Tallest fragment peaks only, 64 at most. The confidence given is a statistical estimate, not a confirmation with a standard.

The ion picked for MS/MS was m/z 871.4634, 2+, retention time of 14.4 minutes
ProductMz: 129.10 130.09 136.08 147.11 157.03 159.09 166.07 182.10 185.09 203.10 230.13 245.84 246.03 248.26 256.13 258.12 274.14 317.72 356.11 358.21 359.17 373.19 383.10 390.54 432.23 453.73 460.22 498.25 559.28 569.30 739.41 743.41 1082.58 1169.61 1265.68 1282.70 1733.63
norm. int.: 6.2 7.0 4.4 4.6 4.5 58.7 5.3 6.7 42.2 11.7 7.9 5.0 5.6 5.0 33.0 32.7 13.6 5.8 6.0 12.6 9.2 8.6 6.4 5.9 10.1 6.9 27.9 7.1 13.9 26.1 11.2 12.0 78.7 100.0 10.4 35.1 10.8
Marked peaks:
- 147.11: y1
- 358.21: y3
- 559.28: y5
- 743.41: y7
- 1082.58: y10
- 1169.61: y11
- 1282.70: y12
- 203.10: b2
- 274.14: b3
- 460.22: b4
- 129.10: y1-H2O
- 130.09: y1-NH3
- 1265.68: y12-NH3
- 185.09: b2-H2O
- 256.13: b3-H2O
- 432.23: a4
- 230.13: internal AW-CO
- 258.12: internal AW
- 359.17: internal TAW
- 159.09: Imm-W
Sequence: TTAWLSPIEAINSPNK (confidence 99%)
Mods: none; Formula: C78H124N20O25; Monoisotopic mass: 1740.9046 Da; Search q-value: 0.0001; Order not shown by the fragments: P7-E9, A10-I11, N12-S13, P14-N15

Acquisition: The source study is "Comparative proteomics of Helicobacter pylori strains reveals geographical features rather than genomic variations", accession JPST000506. The sample: organism: Helicobacter pylori. The proteins had been digested by trypsin.